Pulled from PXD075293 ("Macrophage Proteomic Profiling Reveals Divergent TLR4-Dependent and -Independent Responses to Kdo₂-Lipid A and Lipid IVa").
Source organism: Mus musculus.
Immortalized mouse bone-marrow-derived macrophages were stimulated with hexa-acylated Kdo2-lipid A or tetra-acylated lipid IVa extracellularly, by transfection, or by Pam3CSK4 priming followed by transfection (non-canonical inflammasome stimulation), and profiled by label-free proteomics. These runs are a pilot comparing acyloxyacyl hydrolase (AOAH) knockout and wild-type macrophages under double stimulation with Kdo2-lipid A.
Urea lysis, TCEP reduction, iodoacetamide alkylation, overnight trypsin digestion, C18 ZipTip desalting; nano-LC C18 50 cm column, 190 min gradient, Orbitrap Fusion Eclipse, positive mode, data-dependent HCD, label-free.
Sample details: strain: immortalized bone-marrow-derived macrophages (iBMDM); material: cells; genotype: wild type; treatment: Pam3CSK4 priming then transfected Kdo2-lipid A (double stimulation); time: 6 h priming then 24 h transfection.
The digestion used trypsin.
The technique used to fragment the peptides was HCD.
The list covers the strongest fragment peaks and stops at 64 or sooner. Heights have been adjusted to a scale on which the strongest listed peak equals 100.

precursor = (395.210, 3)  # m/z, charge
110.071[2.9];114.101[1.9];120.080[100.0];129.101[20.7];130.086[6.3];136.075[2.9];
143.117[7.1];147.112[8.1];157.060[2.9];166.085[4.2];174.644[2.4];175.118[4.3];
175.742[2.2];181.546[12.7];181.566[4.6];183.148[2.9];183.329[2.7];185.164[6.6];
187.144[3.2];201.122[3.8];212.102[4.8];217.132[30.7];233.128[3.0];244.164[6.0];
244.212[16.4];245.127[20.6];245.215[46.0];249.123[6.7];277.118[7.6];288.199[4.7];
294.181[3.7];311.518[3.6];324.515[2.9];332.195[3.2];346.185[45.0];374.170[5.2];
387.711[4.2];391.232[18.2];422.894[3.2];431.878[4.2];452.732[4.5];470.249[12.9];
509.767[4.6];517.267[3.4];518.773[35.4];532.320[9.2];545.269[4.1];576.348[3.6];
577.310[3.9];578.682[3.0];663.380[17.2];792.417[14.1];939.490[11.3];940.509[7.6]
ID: FPFESGKPFK
Reliability: firm
Modified residues: none | Calculated monoisotopic mass: 1182.6073 Da | Bonds covered: 8 of 9 | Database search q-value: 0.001 | From protein: Galectin-3 (Lgals3, P16110) | Species: Mus musculus | Precursor neutral mass: 1182.608 Da
Fragment assignments:
m/z 147.112: y1
m/z 294.181: y2
m/z 391.232: y3
m/z 576.348: y5
m/z 663.380: y6
m/z 332.195: y6 2+
m/z 792.417: y7
m/z 939.490: y8
m/z 470.249: y8 2+
m/z 518.773: y9 2+
m/z 346.185: y9 3+
m/z 245.127: b2
m/z 129.101: y1-H2O
m/z 130.086: y1-NH3
m/z 387.711: y7-H2O 2+
m/z 509.767: y9-H2O 2+
m/z 217.132: a2
m/z 249.123: internal FE-CO
m/z 277.118: internal FE
m/z 374.170: internal PFE
m/z 120.080: immonium F